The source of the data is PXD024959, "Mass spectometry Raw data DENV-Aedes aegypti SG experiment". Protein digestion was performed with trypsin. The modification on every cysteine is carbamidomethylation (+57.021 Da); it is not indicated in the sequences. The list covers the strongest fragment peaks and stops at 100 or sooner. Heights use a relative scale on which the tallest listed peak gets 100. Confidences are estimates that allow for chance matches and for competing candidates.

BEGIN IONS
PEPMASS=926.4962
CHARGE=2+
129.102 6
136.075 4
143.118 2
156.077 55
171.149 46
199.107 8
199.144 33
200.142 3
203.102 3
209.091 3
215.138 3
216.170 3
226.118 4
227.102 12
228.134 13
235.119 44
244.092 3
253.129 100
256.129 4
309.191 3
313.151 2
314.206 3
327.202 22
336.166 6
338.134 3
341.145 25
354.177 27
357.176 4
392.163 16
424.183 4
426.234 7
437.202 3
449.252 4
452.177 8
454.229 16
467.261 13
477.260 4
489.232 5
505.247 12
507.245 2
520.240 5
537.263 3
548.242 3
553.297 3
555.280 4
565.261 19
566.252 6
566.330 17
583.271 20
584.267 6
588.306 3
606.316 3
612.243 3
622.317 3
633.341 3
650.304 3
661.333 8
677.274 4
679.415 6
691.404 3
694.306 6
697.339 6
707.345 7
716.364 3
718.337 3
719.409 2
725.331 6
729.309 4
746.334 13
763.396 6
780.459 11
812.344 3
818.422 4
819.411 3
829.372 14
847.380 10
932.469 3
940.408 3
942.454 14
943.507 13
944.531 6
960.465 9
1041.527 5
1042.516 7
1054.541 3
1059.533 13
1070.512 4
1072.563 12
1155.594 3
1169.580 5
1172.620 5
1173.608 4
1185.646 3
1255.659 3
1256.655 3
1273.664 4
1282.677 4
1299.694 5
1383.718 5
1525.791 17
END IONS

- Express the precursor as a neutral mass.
  1850.978 Da, i.e. (m/z − 1.00728) × 2.

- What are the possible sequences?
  {"VVQPENLEYTIVITPH": "99%"}

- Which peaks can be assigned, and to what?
  156.077,y1
253.129,y2
354.177,y3
467.261,y4
566.330,y5
679.415,y6
780.459,y7
1072.563,y9
1185.646,y10
1299.694,y11
1525.791,y13
763.396,y13++
199.144,b2
327.202,b3
553.297,b5
235.119,y2-H2O
336.166,y3-H2O
449.252,y4-H2O
1282.677,y11-NH3
818.422,y14-H2O++
309.191,b3-H2O
171.149,a2
199.107,int. TP
209.091,int. PE-H2O
215.138,int. TI
226.118,int. QP
227.102,int. PE
228.134,int. VQ
244.092,int. EN
314.206,int. TIV
341.145,int. PEN
357.176,int. ENL
454.229,int. VQPE
507.245,int. LEYT
520.240,int. NLEY
583.271,int. PENLE
746.334,int. PENLEY
136.075,imm(Y)

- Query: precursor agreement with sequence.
  Theoretical m/z = 926.4962, thus error = 0.0 ppm.